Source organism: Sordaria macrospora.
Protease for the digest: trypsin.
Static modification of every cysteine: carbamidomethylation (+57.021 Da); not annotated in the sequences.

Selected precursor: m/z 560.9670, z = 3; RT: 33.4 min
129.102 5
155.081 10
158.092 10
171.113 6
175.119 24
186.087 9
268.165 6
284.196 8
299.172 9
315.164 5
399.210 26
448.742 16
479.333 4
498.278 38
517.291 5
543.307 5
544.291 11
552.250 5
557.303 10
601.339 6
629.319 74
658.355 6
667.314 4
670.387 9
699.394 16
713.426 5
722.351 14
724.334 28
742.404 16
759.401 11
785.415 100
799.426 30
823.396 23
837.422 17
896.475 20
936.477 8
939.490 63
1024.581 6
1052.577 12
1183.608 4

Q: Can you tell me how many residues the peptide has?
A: 15 residues.

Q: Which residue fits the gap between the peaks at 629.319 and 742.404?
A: Observed difference: 113.085. Matching residue: leucine or isoleucine (L/I). Residue mass: 113.084.

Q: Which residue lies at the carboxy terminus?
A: Arginine [R].

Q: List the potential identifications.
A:
* IREGTLDPGIMVSHR - confident

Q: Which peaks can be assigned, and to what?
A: {"y1": 175.12, "y3": 399.21, "y4": 498.28, "y5": 629.32, "y5++": 315.16, "y6": 742.40, "y7": 799.43, "y8": 896.48, "y8++": 448.74, "b5": 557.30, "b6": 670.39, "b7": 785.42, "b9": 939.49, "b10": 1052.58, "b11": 1183.61, "y1-NH3": 158.09, "a10": 1024.58, "internal PG": 155.08, "internal GI": 171.11, "internal PGI": 268.17}

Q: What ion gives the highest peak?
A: The peak at m/z 785.415 is assigned to b7, which represents the first 7 residues (IREGTLD), charge 1+.

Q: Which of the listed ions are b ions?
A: b5, b6, b7, b9, b10 and b11.

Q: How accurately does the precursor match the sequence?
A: Compared with the calculated m/z (560.9665), the error amounts to +0.9 ppm.

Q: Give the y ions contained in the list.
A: y1, y3, y4, y5, y6, y7 and y8.